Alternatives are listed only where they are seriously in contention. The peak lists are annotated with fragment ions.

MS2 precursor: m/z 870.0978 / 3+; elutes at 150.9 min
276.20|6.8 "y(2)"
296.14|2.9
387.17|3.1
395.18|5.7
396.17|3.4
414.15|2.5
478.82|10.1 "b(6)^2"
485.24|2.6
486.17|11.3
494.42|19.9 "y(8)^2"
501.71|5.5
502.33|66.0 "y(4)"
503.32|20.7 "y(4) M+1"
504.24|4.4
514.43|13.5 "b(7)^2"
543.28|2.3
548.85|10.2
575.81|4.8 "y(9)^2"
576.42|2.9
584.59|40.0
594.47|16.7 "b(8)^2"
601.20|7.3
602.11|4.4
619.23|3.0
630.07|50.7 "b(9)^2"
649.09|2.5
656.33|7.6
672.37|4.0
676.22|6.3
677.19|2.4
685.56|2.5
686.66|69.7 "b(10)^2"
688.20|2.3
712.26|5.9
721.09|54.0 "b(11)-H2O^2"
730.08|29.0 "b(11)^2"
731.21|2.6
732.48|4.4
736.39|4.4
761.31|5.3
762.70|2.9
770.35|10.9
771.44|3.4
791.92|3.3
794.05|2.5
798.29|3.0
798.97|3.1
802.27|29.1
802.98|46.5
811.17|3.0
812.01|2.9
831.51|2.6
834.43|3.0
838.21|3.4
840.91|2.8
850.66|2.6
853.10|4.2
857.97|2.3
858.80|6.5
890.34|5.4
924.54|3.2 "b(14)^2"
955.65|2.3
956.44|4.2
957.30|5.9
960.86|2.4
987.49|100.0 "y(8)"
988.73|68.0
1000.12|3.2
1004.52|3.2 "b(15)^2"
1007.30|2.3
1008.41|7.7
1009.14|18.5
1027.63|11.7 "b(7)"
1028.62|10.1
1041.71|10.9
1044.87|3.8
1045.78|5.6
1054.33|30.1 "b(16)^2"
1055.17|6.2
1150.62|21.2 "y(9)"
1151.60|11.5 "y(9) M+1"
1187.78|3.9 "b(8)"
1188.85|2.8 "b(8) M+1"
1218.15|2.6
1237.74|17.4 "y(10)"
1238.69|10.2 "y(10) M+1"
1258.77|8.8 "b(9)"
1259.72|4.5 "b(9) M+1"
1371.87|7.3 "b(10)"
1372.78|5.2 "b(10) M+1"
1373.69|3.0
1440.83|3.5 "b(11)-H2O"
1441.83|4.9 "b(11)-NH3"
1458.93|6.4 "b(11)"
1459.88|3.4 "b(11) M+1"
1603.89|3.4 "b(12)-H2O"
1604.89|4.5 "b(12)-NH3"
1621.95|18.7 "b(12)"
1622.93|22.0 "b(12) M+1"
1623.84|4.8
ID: [TMT6plex]-EALLNWAC[Carbamidomethyl]ALSYPEC[Carbamidomethyl]VPETR 99%
Modifications: a TMT 6/10/11-plex tag on the N-terminus, carbamidomethylation on C8 and carbamidomethylation on C15
Monoisotopic mass: 2607.2664 Da
Mass error: +2.0 ppm
Explained intensity: 59%
Bond coverage: 11 of 19
Protein match: Cathepsin B2 cysteine protease (PAPYR_7845, A0ABQ8UC18)
Taxon: Paratrimastix pyriformis
Precursor neutral mass: 2607.272 Da

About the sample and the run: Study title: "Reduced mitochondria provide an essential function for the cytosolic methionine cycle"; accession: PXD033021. Species of origin: Paratrimastix pyriformis. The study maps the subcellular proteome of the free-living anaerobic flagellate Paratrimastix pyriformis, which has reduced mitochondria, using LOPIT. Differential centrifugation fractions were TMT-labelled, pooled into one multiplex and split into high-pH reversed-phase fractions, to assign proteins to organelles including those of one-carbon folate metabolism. Sample conditions: material: cells; tmt channels: differential centrifugation subcellular fractions (LOPIT). Proteins were digested with trypsin. The instrument was Orbitrap Fusion, and the fragmentation method was CID. Fragment tolerance: 0.5 m/z.